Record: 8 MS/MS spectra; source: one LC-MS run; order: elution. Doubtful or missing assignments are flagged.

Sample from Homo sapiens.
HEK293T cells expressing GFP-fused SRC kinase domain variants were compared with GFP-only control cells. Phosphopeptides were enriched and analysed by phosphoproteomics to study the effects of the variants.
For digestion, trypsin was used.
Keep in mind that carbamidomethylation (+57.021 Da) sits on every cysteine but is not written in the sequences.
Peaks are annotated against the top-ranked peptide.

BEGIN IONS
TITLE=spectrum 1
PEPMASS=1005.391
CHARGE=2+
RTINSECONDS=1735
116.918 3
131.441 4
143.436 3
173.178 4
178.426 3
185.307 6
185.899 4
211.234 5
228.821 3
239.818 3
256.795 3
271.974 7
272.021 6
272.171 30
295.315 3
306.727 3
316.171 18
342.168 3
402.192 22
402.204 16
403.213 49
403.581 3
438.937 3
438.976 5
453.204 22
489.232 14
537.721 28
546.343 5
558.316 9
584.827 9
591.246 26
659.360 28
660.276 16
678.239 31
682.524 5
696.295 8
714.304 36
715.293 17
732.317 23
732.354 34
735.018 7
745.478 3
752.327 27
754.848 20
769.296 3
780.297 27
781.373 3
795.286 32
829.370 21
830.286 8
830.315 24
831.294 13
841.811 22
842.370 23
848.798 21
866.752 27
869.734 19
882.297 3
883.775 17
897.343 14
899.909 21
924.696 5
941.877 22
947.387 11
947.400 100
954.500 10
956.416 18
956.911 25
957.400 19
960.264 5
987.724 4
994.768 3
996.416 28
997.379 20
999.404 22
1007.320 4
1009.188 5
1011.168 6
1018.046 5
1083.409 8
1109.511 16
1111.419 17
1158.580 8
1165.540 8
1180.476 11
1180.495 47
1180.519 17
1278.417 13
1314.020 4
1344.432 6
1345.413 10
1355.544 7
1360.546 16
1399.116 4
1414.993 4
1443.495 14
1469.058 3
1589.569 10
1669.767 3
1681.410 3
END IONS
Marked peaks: 272.171 y2 | 403.213 y3 | 732.354 y6 | 1180.495 y10 | 402.204 b4 | 489.232 b5 | 830.286 b8 | 1111.419 b11 | 1278.417 b12 | 732.317 b8-H3PO4 | 829.370 b9-H3PO4 | 1589.569 b15-H2O | 956.416 p-H3PO4^2 | 956.911 p-H3PO4^2 13C
Assignment: SLNSSS[+79.9663]SSPPSS[+79.9663]PTMMPR
Est. probability: 25%
Next best: SLNSSSSS[+79.9663]PPSS[+79.9663]PTMMPR (confidence 20%); SLNSSSS[+79.9663]SPPSS[+79.9663]PTMMPR (confidence 10%); S[+79.9663]LNSSSSSPPSS[+79.9663]PTMMPR (confidence 10%); another sequence or form (confidence 35%)
Positional isomers that this scan does not fully resolve.
Measured neutral mass: 2008.767 Da

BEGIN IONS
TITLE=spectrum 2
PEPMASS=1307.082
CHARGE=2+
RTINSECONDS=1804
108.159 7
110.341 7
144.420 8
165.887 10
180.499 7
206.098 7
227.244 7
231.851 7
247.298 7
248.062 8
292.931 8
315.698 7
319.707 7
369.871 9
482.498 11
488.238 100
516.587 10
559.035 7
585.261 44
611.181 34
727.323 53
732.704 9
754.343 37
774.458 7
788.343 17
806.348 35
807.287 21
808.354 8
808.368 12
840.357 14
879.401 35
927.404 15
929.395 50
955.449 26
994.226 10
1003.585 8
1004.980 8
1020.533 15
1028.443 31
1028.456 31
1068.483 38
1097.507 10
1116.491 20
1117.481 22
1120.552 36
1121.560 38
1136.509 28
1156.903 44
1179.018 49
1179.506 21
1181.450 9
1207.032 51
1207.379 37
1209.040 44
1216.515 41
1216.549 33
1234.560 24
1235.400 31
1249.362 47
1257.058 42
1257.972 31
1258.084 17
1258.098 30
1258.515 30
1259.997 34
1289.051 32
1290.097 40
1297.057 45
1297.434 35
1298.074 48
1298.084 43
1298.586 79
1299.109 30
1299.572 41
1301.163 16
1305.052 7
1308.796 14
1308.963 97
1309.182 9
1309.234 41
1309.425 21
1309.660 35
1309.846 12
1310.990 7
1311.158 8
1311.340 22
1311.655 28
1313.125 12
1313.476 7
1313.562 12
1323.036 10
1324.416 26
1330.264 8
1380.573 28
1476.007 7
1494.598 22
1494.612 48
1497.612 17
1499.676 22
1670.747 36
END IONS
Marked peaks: 840.357 y8 | 927.404 y9 | 1028.443 y10 | 1216.515 y12 | 1494.612 y14 | 1207.032 y24^2 | 488.238 b5 | 806.348 b9 | 1234.560 b13 | 788.343 b9-H2O | 1216.549 b13-H2O | 1258.098 p-H3PO4^2 | 1298.074 p-H2O^2 | 1298.586 p-NH3^2
Assignment: VTGTEGSSSTLVDYTSTSSTGGS[+79.9663]PVR
Est. probability: 75%
Next best: VTGTEGSSSTLVDYTSTSS[+79.9663]TGGSPVR (confidence 5%); VTGTEGSSSTLVDYTSTSST[+79.9663]GGSPVR (confidence 5%)
Positional isomers that this scan does not fully resolve.
Measured neutral mass: 2612.149 Da

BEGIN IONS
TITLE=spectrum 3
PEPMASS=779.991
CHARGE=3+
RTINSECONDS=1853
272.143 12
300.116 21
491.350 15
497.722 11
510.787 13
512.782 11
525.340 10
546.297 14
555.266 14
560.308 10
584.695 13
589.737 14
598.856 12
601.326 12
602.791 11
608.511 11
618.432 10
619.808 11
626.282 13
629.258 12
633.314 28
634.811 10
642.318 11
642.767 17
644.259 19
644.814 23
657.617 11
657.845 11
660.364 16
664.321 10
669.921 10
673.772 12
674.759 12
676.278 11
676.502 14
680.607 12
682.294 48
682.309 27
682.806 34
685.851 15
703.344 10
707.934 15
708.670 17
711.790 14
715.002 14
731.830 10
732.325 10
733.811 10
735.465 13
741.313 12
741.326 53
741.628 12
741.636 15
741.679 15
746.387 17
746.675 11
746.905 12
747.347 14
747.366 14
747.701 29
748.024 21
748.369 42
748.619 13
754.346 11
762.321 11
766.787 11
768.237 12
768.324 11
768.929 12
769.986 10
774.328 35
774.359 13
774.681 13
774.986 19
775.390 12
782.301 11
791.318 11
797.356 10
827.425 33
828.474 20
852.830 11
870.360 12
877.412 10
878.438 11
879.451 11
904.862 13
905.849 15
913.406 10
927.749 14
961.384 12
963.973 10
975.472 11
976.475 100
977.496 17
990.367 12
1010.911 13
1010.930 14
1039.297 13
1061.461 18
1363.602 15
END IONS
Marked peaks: 660.364 y6 | 775.390 y7 | 904.862 y15^2 | 961.384 y16^2 | 1010.930 y17^2 | 1061.461 y18^2 | 782.301 b13^2 | 852.830 y14-NH3^2 | 300.116 b3-H2O | 747.347 p-H3PO4^3 | 774.328 p-NH3^3
Assignment: DTTVISHS[+79.9663]PNTS[+79.9663]YDTALEAR
Est. probability: 40%
Next best: DTTVIS[+79.9663]HSPNTS[+79.9663]YDTALEAR (confidence 10%); DTTVIS[+79.9663]HS[+79.9663]PNTSYDTALEAR (confidence 10%); DTTVISHS[+79.9663]PNT[+79.9663]SYDTALEAR (confidence 10%); another sequence or form (confidence 30%)
Positional isomers that this scan does not fully resolve.
Measured neutral mass: 2336.951 Da

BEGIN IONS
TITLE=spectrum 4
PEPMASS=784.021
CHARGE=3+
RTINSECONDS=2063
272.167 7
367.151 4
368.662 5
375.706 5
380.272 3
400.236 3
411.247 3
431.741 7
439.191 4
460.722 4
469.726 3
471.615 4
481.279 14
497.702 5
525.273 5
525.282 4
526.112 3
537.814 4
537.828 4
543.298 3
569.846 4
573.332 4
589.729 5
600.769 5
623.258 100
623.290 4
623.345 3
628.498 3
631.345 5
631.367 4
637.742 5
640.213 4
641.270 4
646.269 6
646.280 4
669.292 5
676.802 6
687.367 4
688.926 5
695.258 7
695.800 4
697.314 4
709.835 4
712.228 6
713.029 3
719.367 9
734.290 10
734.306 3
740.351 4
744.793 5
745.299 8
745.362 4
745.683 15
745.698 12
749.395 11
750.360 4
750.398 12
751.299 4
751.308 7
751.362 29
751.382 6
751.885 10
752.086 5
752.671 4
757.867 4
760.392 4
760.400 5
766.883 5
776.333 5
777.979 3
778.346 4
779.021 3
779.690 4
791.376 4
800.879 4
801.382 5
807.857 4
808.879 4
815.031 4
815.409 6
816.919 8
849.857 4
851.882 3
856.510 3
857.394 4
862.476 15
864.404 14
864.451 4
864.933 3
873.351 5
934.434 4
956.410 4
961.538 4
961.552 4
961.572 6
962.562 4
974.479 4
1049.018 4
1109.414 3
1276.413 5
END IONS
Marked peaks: 272.167 y2 | 623.258 y5 | 751.308 y6 | 497.702 y8^2 | 1109.414 y9 | 1276.413 y10 | 695.258 y11^2 | 744.793 y12^2 | 749.395 b7 | 862.476 b8 | 431.741 b8^2 | 961.552 b9 | 481.279 b9^2 | 537.814 b10^2 | 864.404 b15^2 | 525.282 y5-H3PO4 | 734.290 y6-NH3 | 367.151 y6-H2O^2 | 589.729 y10-H3PO4^2 | 646.269 y11-H3PO4^2 | 695.800 y12-H3PO4^2 | 751.382 b14-H3PO4^2 | 791.376 b14-H2O^2 | 815.409 b15-H3PO4^2 | 751.362 p-H3PO4^3 | 778.346 p-NH3^3 | 751.885 b14-H3PO4^2 13C | 962.562 b9 13C
Assignment: RPPSPDVIVLS[+79.9663]DNEQPSS[+79.9663]PR
Est. probability: 80%
Next best: RPPSPDVIVLS[+79.9663]DNEQPS[+79.9663]SPR (confidence 10%)
Positional isomers that this scan does not fully resolve.
Measured neutral mass: 2349.041 Da

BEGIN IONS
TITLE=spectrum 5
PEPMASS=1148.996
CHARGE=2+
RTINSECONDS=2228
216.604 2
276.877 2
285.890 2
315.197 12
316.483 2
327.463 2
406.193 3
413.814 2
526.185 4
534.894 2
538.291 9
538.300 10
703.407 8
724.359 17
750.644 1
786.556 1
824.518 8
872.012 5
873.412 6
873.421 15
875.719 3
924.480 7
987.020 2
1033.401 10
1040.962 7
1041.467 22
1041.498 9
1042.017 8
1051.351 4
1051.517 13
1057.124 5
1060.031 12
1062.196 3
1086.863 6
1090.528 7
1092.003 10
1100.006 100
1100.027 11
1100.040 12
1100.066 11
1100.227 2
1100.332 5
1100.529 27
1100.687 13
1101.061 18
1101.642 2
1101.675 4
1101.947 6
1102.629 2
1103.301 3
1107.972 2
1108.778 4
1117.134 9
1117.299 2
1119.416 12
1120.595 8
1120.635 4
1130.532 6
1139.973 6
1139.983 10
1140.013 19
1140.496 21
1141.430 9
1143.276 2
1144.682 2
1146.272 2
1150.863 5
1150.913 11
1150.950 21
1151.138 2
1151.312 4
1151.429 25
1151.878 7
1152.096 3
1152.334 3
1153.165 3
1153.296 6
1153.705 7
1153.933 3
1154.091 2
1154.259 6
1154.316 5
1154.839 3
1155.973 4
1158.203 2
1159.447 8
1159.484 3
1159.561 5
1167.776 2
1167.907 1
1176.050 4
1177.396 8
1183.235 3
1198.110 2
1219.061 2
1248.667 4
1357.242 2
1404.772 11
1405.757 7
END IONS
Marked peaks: 538.300 y4 | 724.359 y6 | 924.480 y8 | 1120.595 y10 | 1248.667 y11 | 1404.772 y12 | 1040.962 y18^2 | 1177.396 b10 | 1100.006 p-H3PO4^2 | 1139.983 p-H2O^2 | 1140.496 p-NH3^2
Assignment: TDGS[+79.9663]IS[+79.9663]GDRQPVTVADYISR
Est. probability: 45%
Next best: T[+79.9663]DGS[+79.9663]ISGDRQPVTVADYISR (confidence 25%); T[+79.9663]DGSIS[+79.9663]GDRQPVTVADYISR (confidence 20%)
Positional isomers that this scan does not fully resolve.
Measured neutral mass: 2295.977 Da

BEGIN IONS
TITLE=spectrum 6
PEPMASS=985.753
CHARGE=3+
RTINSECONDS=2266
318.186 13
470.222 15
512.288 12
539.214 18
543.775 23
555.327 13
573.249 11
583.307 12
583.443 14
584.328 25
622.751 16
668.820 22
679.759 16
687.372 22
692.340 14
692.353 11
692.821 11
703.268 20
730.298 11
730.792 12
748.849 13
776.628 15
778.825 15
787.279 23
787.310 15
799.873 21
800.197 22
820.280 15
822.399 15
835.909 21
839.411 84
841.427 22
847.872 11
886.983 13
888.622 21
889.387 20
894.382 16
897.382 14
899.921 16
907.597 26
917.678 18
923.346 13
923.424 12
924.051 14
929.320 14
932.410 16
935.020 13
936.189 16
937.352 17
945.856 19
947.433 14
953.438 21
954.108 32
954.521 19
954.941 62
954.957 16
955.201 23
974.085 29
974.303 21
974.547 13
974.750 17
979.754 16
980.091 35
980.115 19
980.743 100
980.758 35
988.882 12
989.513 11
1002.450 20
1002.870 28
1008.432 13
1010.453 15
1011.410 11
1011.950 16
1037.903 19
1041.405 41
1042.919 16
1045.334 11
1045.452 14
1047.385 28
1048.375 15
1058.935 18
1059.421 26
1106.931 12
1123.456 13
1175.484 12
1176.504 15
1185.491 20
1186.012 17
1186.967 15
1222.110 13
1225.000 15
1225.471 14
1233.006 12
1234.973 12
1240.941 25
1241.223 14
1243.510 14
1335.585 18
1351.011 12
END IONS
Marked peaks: 692.340 y6 | 839.411 y7 | 748.849 y13^2 | 954.941 y17^2 | 1047.385 b8 | 1243.510 b10 | 679.759 b11^2 | 730.298 b12^2 | 787.310 b13^2 | 1058.935 b18^2 | 822.399 y7-NH3 | 847.872 y15-H2O^2 | 1010.453 y18-H2O^2 | 787.279 b6-NH3 | 1225.471 b10-H2O | 1123.456 b19-H2O^2 | 979.754 p-H2O^3 | 980.091 p-NH3^3
Assignment: EQHLS[+79.9663]ENEPVDTNSDNNLFTDTDLK
Est. probability: 90%
Intensity explained: 22% | Measured neutral mass: 2954.237 Da

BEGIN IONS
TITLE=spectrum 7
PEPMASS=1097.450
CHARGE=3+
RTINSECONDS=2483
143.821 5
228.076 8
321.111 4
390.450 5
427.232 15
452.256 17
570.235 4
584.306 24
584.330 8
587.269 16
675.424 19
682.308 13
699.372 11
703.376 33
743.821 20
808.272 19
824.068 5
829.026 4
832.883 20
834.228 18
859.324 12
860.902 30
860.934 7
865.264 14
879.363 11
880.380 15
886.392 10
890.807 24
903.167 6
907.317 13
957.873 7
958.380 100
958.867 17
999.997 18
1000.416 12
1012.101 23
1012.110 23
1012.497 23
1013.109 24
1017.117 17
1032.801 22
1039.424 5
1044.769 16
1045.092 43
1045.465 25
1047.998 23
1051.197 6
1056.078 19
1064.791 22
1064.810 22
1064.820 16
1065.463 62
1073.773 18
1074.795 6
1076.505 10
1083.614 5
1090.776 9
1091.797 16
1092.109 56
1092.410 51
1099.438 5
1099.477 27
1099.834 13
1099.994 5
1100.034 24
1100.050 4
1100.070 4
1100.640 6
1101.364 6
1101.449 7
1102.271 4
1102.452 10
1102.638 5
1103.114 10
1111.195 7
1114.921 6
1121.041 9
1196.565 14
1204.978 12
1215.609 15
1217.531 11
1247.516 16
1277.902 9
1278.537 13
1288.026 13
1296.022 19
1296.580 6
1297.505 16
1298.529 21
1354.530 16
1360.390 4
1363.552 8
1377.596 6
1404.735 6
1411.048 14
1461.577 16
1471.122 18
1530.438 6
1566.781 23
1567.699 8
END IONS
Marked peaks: 879.363 y7 | 958.380 y16^2 | 1411.048 y24^2 | 1461.577 y25^2 | 1044.769 y27^3 | 1073.773 y28^3 | 584.306 b6 | 1000.416 b10 | 1288.026 b23^2 | 1247.516 y22-H3PO4^2 | 452.256 b5-H2O | 682.308 b7-NH3 | 1064.791 p-H3PO4^3
Assignment: ASPITNDGEDEFVPS[+79.9663]DGLDKDEYTFS[+79.9663]PGK
Est. probability: 35%
Next best: ASPITNDGEDEFVPSDGLDKDEY[+79.9663]TFS[+79.9663]PGK (confidence 25%); ASPITNDGEDEFVPSDGLDKDEYT[+79.9663]FS[+79.9663]PGK (confidence 20%); ASPITNDGEDEFVPS[+79.9663]DGLDKDEY[+79.9663]TFSPGK (confidence 5%); another sequence or form (confidence 15%)
Positional isomers that this scan does not fully resolve.
Measured neutral mass: 3289.328 Da

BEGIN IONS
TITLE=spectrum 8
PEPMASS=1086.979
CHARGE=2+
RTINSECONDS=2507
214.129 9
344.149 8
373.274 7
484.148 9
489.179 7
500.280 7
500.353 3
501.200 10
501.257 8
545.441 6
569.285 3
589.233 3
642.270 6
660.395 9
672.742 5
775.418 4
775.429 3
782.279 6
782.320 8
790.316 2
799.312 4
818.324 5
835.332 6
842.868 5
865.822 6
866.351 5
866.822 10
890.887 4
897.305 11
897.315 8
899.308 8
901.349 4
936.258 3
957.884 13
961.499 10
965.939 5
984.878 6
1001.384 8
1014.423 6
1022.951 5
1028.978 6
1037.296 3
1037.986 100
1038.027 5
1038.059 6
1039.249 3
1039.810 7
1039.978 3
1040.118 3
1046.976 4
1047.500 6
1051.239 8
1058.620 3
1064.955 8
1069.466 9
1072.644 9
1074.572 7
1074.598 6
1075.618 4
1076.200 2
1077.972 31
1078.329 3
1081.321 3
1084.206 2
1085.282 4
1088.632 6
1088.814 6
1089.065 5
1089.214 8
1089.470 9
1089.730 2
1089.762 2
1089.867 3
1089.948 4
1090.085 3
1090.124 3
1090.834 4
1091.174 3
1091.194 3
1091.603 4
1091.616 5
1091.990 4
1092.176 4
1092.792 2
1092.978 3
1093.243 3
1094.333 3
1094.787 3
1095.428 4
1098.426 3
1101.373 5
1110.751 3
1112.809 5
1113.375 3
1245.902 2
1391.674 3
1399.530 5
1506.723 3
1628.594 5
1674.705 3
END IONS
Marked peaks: 373.274 y3 | 660.395 y6 | 775.418 y7 | 961.499 y8 | 1074.572 y9 | 1391.674 y12 | 1506.723 y13 | 214.129 b2 | 782.279 b7 | 897.305 b8 | 1628.594 b14 | 569.285 b6-H3PO4 | 1001.384 b10-H3PO4 | 501.200 b10-H3PO4^2 | 1037.986 p-H3PO4^2 | 1077.972 p-H2O^2
Assignment: RGTGQS[+79.9663]DDSDIWDDTALIK
Est. probability: 85%
Next best: RGT[+79.9663]GQSDDSDIWDDTALIK (confidence 15%)
Positional isomers that this scan does not fully resolve.
Intensity explained: 35% | Measured neutral mass: 2171.943 Da